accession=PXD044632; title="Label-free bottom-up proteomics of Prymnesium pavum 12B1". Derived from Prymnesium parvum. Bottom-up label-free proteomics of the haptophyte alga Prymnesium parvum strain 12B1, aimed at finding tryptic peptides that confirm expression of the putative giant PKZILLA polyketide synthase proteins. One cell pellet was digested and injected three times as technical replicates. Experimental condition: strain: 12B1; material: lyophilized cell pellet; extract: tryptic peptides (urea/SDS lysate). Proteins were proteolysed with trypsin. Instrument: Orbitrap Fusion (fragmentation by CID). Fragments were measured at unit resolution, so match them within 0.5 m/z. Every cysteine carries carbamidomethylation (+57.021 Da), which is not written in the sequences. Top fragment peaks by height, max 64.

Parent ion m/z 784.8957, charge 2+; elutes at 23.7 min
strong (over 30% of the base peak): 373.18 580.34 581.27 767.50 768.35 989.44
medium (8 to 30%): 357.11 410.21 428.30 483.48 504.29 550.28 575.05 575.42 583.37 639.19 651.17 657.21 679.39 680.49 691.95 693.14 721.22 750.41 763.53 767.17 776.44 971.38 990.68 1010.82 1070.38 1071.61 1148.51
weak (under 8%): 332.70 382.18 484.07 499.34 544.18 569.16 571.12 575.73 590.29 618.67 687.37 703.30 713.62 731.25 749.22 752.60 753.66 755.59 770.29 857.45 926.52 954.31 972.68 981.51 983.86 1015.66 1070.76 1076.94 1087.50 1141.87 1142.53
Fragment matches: 357.11 b4 | 410.21 b5-H2O | 428.30 b5 | 483.48 y5 or y11-H2O++ | 499.34 b6 | 580.34 y6 | 581.27 y6 isotope | 651.17 y7 | 752.60 y8 | 926.52 y10 | 971.38 b12-H2O | 989.44 b12 | 1070.38 y12
Top hit: TPSAAASGSSTAPPPAAK
Assignment confidence: near certain, 99%
PTMs: none
Theoretical neutral mass: 1567.7842 Da
Precursor error: -4.7 ppm
Cleavages seen: 7 of 17
Protein: Bromo domain-containing protein (AB1Y20_023504, A0AB34JE46)
Protein positions: 125-142
Observed mass: 1567.777 Da
Residues whose order the peaks leave open: T1-A4, S7-G8, P13-K18